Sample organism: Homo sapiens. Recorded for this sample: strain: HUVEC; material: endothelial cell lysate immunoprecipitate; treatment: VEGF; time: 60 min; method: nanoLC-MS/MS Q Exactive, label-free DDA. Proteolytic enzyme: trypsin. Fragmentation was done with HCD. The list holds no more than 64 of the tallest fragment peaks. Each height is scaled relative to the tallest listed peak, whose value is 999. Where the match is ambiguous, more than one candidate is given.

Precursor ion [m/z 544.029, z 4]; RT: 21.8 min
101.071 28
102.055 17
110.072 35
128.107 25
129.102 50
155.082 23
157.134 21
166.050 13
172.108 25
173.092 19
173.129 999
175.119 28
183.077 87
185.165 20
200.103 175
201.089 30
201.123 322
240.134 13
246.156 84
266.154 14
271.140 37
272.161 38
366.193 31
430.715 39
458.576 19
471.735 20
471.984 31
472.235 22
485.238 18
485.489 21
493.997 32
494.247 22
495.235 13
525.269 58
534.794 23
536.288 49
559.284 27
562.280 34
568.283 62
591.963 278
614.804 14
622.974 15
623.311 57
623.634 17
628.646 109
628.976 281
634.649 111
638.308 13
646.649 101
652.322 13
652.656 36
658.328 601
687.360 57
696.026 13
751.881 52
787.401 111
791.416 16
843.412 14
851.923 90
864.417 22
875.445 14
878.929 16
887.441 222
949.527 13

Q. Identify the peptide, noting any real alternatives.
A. SLAQAEAEKQKEEAEREAR - 0.99

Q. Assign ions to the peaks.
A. 175.119 y1 | 246.156 y2 | 266.154 y4++ | 366.193 y6++ | 430.715 y7++ | 495.235 y8++ | 559.284 y9++ | 623.311 y10++ | 687.360 y11++ | 458.576 y11+++ | 751.881 y12++ | 787.401 y13++ | 525.269 y13+++ | 851.923 y14++ | 568.283 y14+++ | 887.441 y15++ | 591.963 y15+++ | 634.649 y16+++ | 658.328 y17+++ | 493.997 y17++++ | 696.026 y18+++ | 201.123 b2 | 272.161 b3 | 614.804 y10-NH3++ | 843.412 y14-NH3++ | 878.929 y15-NH3++ | 173.129 a2 | 172.108 int(AQ-CO) | 173.092 int(AE-CO) | 183.077 int(AE-H2O) | 200.103 int(AQ) | 201.089 int(AE) | 271.140 int(AQA) | 101.071 immonium Q | 102.055 immonium E | 494.247 y17++++ 13C